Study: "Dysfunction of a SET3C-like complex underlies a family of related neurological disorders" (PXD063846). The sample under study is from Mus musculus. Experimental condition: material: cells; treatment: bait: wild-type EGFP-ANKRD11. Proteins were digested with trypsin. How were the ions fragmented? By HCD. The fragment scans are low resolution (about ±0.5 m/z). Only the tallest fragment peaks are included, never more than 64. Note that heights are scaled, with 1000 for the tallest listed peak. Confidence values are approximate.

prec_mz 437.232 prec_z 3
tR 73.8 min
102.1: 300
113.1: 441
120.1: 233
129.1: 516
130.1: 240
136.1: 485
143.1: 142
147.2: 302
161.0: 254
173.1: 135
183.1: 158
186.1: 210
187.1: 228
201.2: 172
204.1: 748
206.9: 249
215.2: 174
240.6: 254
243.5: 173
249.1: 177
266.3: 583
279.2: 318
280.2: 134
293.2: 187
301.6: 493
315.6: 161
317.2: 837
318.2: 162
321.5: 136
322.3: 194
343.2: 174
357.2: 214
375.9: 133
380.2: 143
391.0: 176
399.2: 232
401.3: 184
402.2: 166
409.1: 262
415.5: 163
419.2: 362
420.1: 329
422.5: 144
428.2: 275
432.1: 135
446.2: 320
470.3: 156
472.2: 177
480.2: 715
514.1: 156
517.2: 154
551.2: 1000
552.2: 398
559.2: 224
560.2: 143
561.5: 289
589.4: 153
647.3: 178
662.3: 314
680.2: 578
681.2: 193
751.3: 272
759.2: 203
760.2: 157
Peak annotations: {"y1+": 147.2, "y6++": 380.2, "b4+": 480.2, "b4++": 240.6, "b5+": 551.2, "b6+": 680.2, "y1-H2O+": 129.1, "b2-H2O+ or y3++": 187.1, "imm. F": 120.1, "b5+ M+1": 552.2, "b6+ M+1": 681.2}
Plausible peptides:
#1 GM(ox)KFAEEQLLK - 85%
Matched intensity: 26%
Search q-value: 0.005
Species: Mus musculus
Neutral mass: 1308.674 Da
Order not shown by the fragments: G1-F4, E7-L10